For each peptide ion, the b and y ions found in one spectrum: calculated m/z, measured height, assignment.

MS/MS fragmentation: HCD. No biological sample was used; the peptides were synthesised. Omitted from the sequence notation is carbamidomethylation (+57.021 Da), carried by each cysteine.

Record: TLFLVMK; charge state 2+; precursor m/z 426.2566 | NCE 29
"147.113","189" (y1)
"215.139","315" (b2)
"278.153","518" (y2)
"319.191","8" (y5++)
"362.207","38" (b3)
"375.733","8" (y6++)
"377.222","311" (y3)
"490.306","206" (y4)
"637.374","1000" (y5)
"750.458","93" (y6)

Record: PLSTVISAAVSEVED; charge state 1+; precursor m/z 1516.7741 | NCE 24
"611.376","279" (b6)
"698.408","173" (b7)
"769.445","371" (b8)
"840.483","585" (b9)
"906.405","191" (y9)
"939.551","978" (b10)
"1026.583","344" (b11)
"1155.626","455" (b12)
"1254.694","1000" (b13)
"1383.737","643" (b14)

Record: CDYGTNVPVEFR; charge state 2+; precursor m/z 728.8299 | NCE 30
"175.119","379" (y1)
"276.065","385" (b2)
"322.187","138" (y2)
"439.128","114" (b3)
"451.230","45" (y3)
"647.351","1000" (y5)
"746.420","161" (y6)
"810.309","48" (b7)
"860.462","290" (y7)
"961.510","165" (y8)
"1018.532","417" (y9)
"1181.595","219" (y10)

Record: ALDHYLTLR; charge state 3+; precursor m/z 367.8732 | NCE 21
"175.119","35" (y1)
"185.128","77" (b2)
"195.129","9" (y3++)
"219.111","6" (b4++)
"251.671","3" (y4++)
"288.203","52" (y2)
"300.642","5" (b5++)
"333.203","4" (y5++)
"389.251","207" (y3)
"401.732","240" (y6++)
"437.214","19" (b4)
"459.246","1000" (y7++)
"502.335","141" (y4)
"515.788","642" (y8++)
"600.278","39" (b5)
"665.398","274" (y5)
"713.362","9" (b6)
"802.457","13" (y6)
"917.484","4" (y7)

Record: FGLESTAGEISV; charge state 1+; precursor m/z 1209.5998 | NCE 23
"447.224","36" (b4)
"534.256","17" (b5)
"575.304","47" (y6)
"635.304","36" (b6)
"676.351","70" (y7)
"706.341","185" (b7)
"763.362","148" (b8)
"763.383","148" (y8)
"892.405","605" (b9)
"1005.489","1000" (b10)
"1092.521","266" (b11)

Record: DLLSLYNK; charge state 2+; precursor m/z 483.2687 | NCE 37
"147.113","221" (y1)
"229.118","931" (b2)
"261.156","1000" (y2)
"342.202","57" (b3)
"424.219","720" (y3)
"429.234","18" (b4)
"537.303","272" (y4)
"624.335","791" (y5)
"737.419","456" (y6)

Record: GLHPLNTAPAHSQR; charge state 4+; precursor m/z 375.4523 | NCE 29
"175.119","147" (y1)
"232.458","118" (y6+++)
"264.138","351" (y4++)
"299.656","304" (y5++)
"303.178","68" (y2)
"308.172","218" (b3)
"316.679","40" (b6++)
"348.183","1000" (y6++)
"367.203","45" (b7++)
"383.701","124" (y7++)
"390.210","228" (y3)
"405.224","63" (b4)
"434.225","69" (y8++)
"518.309","121" (b5)
"527.268","262" (y4)
"598.306","238" (y5)
"632.352","120" (b6)
"695.358","206" (y6)
"733.399","80" (b7)

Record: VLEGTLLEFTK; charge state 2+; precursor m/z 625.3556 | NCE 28
"147.113","32" (y1)
"213.160","604" (b2)
"248.160","80" (y2)
"342.202","76" (b3)
"395.229","128" (y3)
"399.224","14" (b4)
"500.271","27" (b5)
"519.279","29" (y9++)
"524.271","138" (y4)
"575.821","82" (y10++)
"613.356","14" (b6)
"637.356","186" (y5)
"726.440","7" (b7)
"750.440","122" (y6)
"851.487","85" (y7)
"855.482","14" (b8)
"908.509","524" (y8)
"1002.551","5" (b9)
"1037.551","1000" (y9)
"1150.635","128" (y10)

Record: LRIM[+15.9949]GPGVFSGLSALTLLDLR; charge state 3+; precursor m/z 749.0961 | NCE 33
"175.119","136" (y1)
"288.203","791" (y2)
"403.230","213" (y3)
"420.742","145" (b8++)
"494.276","134" (b9++)
"516.314","259" (y4)
"530.312","113" (b4)
"537.792","62" (b10++)
"566.303","254" (b11++)
"622.845","69" (b12++)
"629.398","361" (y5)
"666.361","67" (b13++)
"730.446","1000" (y6)
"741.408","113" (b7)
"840.476","560" (b8)
"843.530","685" (y7)
"914.567","587" (y8)
"987.544","247" (b9)
"988.548","137" (y19++)
"1001.599","806" (y9)
"1074.576","116" (b10)
"1131.598","393" (b11)
"1171.704","138" (y11)
"1244.682","86" (b12)
"1258.737","92" (y12)

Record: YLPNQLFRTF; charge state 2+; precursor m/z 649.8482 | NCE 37
"166.086","100" (y1)
"267.134","48" (y2)
"277.155","56" (b2)
"423.235","160" (y3)
"511.775","111" (y8++)
"570.303","400" (y4)
"683.388","345" (y5)
"811.446","406" (y6)
"876.461","19" (b7)
"925.489","593" (y7)
"1022.542","1000" (y8)

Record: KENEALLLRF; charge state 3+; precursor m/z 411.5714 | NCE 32
"166.086","364" (y1)
"258.145","77" (b2)
"322.187","173" (y2)
"372.188","101" (b3)
"435.271","754" (y3)
"501.230","291" (b4)
"548.355","1000" (y4)
"572.267","339" (b5)
"661.440","301" (y5)
"685.352","104" (b6)

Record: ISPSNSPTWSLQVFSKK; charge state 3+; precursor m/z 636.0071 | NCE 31
"147.113","199" (y1)
"201.123","497" (b2)
"275.208","66" (y2)
"362.240","195" (y3)
"425.263","65" (y7++)
"468.779","76" (y8++)
"509.308","338" (y4)
"561.819","79" (y9++)
"586.283","18" (b6)
"608.377","291" (y5)
"612.343","50" (y10++)
"660.869","376" (y11++)
"704.385","214" (y12++)
"736.435","315" (y6)
"761.407","229" (y13++)
"804.923","565" (y14++)
"849.519","192" (y7)
"853.449","1000" (y15++)
"896.965","176" (y16++)
"936.551","334" (y8)
"1122.631","111" (y9)
"1223.678","71" (y10)
"1320.731","241" (y11)
"1407.763","22" (y12)

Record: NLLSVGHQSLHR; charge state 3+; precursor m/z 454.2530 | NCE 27
"175.119","50" (y1)
"228.134","167" (b2)
"312.178","36" (y2)
"341.218","59" (b3)
"389.209","63" (y6++)
"417.720","205" (y7++)
"425.262","14" (y3)
"428.250","10" (b4)
"467.254","142" (y8++)
"510.770","637" (y9++)
"512.294","78" (y4)
"567.312","1000" (y10++)
"623.854","53" (y11++)
"640.353","93" (y5)
"777.411","29" (y6)
"834.433","80" (y7)
"933.501","14" (y8)